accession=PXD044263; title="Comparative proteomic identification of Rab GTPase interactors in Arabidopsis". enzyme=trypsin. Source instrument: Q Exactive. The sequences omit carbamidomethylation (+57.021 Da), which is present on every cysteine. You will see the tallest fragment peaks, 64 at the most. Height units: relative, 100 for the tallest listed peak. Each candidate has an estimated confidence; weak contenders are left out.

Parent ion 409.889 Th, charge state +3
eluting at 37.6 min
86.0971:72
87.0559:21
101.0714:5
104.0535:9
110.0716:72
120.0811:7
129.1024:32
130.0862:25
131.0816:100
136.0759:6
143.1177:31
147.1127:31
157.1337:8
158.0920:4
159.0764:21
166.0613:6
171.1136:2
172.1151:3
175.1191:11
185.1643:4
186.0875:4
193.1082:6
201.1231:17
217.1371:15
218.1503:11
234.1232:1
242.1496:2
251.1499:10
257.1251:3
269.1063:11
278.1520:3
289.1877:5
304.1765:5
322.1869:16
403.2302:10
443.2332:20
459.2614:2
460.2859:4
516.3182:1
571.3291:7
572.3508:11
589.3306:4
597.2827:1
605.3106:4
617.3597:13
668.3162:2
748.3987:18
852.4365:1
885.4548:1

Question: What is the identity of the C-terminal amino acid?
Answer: K (lysine).

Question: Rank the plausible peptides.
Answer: SAALHMTINAAK
Certainty: 99%
Lower-ranked matches: none in contention

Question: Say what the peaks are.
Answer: 147.1127 [y1], 218.1503 [y2], 289.1877 [y3], 403.2302 [y4], 516.3182 [y5], 617.3597 [y6], 748.3987 [y7], 885.4548 [y8], 443.2332 [y8 2+], 159.0764 [b2], 129.1024 [y1-H2O], 130.0862 [y1-NH3], 201.1231 [y2-NH3], 131.0816 [a2], 158.0920 [int(NA-CO)], 186.0875 [int(NA)], 251.1499 [int(LH)], 257.1251 [int(NAA)], 269.1063 [int(HM)], 322.1869 [int(ALH)], 86.0971 [imm L/I], 87.0559 [imm N], 104.0535 [imm M], 110.0716 [imm H]

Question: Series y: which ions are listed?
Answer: y1, y2, y3, y4, y5, y6, y7 and y8.